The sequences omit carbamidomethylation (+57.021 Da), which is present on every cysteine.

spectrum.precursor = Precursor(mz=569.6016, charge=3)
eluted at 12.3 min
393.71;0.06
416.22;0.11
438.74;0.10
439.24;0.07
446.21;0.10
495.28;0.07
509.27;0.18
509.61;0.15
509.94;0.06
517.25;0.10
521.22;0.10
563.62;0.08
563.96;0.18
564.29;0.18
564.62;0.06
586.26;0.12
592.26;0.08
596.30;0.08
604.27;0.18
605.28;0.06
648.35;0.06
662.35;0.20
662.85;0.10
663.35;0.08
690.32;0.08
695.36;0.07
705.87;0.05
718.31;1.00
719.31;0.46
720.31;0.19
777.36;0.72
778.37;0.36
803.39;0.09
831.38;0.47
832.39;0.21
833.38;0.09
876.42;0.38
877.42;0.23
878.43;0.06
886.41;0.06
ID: RCEASNIVGKAHSDY (prob. 99%)
Theoretical neutral mass: 1705.7842 Da; Bonds covered: 12 of 14; Observed mass: 1705.783 Da
Fragment ions:
393.71;0.06 = none
416.22;0.11 = b7^2
438.74;0.10 = y8^2
439.24;0.07 = none
446.21;0.10 = b3
495.28;0.07 = y9^2
509.27;0.18 = b14^3
509.61;0.15 = none
509.94;0.06 = none
517.25;0.10 = b4
521.22;0.10 = y4
563.62;0.08 = none
563.96;0.18 = precursor-H2O^3
564.29;0.18 = none
564.62;0.06 = none
586.26;0.12 = b5-H2O
592.26;0.08 = y5
596.30;0.08 = none
604.27;0.18 = b5
605.28;0.06 = b5+i
648.35;0.06 = none
662.35;0.20 = b12^2
662.85;0.10 = none
663.35;0.08 = none
690.32;0.08 = a6
695.36;0.07 = none
705.87;0.05 = b13^2
718.31;1.00 = b6
719.31;0.46 = b6+i
720.31;0.19 = y6
777.36;0.72 = y7
778.37;0.36 = y7+i
803.39;0.09 = none
831.38;0.47 = b7
832.39;0.21 = b7+i
833.38;0.09 = none
876.42;0.38 = y8
877.42;0.23 = y8+i
878.43;0.06 = none
886.41;0.06 = none

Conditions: The biological source of the sample is Homo sapiens. Conditions of this sample: material: neural retina; clinical group: healthy (no visual impairment). Cleaved with chymotrypsin. Data acquired on timsTOF Pro 2. Expect fragment mass errors of up to 0.5 m/z.